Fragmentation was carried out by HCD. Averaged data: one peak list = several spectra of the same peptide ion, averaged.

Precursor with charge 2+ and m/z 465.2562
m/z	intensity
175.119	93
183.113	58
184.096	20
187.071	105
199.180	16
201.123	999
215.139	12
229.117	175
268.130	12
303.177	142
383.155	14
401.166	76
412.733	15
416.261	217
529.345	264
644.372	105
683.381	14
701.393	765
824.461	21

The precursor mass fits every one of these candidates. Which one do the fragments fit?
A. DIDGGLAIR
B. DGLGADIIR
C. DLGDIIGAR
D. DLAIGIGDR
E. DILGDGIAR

Option C.

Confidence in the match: 99%
Marked peaks: 175.12 y1+ | 303.18 y3+ | 416.26 y4+ | 529.35 y5+ | 644.37 y6+ | 701.39 y7+ | 229.12 b2+ | 401.17 b4+ | 683.38 y7-H2O+ | 268.13 b3-H2O+ | 383.16 b4-H2O+ | 201.12 a2+